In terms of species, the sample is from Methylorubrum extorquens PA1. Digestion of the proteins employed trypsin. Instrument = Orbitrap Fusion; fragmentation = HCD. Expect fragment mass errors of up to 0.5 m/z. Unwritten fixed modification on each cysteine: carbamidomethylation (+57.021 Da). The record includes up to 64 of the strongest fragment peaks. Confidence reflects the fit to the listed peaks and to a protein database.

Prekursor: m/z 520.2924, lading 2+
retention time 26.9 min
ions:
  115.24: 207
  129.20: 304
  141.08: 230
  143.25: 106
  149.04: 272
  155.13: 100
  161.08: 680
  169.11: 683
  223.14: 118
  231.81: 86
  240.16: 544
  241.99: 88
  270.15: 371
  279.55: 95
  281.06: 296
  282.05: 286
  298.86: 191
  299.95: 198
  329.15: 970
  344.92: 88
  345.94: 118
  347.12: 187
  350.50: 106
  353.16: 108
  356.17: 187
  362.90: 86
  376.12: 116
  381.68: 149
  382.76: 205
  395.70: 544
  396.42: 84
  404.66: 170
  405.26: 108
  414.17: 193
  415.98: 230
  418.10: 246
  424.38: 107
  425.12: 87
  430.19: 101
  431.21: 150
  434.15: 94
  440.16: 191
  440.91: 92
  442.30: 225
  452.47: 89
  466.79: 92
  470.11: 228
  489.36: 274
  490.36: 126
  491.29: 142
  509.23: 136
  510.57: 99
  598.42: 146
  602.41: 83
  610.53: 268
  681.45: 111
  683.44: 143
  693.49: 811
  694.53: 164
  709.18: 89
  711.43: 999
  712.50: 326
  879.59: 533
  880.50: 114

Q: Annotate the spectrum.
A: y2 +AA 161.08, y4 +PA 329.15, y5 +T 430.19, y7 +PA 598.42, b4 442.30, b5²⁺ +P 270.15, b7 +AT 711.43, b9 +PA 879.59, b4-H2O 424.38, b7-H2O 693.49, b7-H2O 13C 694.53, b7 13C 712.50, b9 13C 880.50

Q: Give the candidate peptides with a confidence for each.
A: KIAEPATPAAA
ID confidence: 99%

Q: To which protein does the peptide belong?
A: Large ribosomal subunit protein bL28 (rpmB, A9W6T5), residues 91 to 101.

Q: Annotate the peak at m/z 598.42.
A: m/z 598.42 is labelled y7, which refers to the last 7 residues (PATPAAA), charge 1+.